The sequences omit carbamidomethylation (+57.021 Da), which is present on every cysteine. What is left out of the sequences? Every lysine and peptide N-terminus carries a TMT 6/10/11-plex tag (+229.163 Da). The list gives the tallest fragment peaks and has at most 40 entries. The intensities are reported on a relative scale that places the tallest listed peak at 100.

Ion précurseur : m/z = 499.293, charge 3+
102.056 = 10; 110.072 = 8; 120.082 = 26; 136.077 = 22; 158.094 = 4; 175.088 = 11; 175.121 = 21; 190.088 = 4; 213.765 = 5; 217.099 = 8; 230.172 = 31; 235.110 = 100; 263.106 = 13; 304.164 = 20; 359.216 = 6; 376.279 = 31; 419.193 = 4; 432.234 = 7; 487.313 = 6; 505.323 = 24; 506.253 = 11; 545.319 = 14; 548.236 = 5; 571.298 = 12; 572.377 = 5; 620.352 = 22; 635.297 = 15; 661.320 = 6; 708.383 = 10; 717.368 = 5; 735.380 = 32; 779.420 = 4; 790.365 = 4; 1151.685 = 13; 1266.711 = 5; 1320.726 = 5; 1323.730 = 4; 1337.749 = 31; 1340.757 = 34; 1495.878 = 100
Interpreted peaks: 1495.88 = precursor | 230.17 = whole tag | 136.08 = Y immonium | 175.12 = y1 | 545.32 = b3 | 1151.69 = y8 | 708.38 = b4 | 432.23 = b2 | 572.38 = y3-NH3 | 158.09 = y1-NH3 | 779.42 = b5
Putative peptide: DSLYAQGKR - highly likely
Mods: only the fixed ones | Chemical formula: C60[13C]8H112N16[15N]2O19 | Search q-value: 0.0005 | Order taken from the database: Q6-K8

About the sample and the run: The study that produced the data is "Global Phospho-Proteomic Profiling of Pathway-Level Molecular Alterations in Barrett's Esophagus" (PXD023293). Sample species: Homo sapiens. Sample conditions: material: esophageal biopsy; multiplexed: Barrett's esophagus, paired adjacent normal and non-Barrett's control biopsies. Proteolysis: trypsin. The instrument in this experiment was Q Exactive HF-X. These are deconvoluted peaks, so an ion of higher charge, the precursor included, can appear at its 1+ m/z.